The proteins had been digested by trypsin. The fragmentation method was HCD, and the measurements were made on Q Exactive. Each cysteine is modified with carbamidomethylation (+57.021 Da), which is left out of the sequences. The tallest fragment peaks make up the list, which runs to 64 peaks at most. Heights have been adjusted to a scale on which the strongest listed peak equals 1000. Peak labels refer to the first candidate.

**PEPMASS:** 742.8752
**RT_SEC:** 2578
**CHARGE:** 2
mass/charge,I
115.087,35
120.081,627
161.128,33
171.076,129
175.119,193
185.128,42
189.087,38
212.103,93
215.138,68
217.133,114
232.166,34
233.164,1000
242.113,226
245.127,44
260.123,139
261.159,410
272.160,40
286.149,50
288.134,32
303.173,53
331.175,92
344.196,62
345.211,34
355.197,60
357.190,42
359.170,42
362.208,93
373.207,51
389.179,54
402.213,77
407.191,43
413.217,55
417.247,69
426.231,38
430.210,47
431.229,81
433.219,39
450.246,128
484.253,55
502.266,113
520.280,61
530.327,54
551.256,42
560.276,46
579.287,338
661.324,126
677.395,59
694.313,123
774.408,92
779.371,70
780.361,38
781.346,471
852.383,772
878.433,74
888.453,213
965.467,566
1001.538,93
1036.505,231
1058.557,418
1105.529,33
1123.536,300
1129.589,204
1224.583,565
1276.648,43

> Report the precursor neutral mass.
Using (m/z − 1.00728) × 2, the mass is 1483.736 Da.

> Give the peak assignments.
y1 175.119, y2 303.173, y3 450.246, y4 579.287, y5 694.313, y6 781.346, y7 852.383, y8 965.467, y9 1036.505, y10 1123.536, y11 1224.583, b2 261.159, b3 362.208, b5 520.280, y2-NH3 286.149, y3-NH3 433.219, y10-H2O 1105.529, b3-H2O 344.196, b4-H2O 431.229, b5-H2O 502.266, a2 233.164, int(TS-H2O) 171.076, int(AL) 185.128, int(TS) 189.087, int(IT) 215.138, int(TSA-H2O) 242.113, int(TSA) 260.123, int(SAL) 272.160, int(ITSA) 373.207, imm. F 120.081

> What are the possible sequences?
FITSALASDEFQR (0.99)

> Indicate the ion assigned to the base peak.
It is a2 at m/z 233.164: the first 2 residues (FI), charge 1+, minus CO.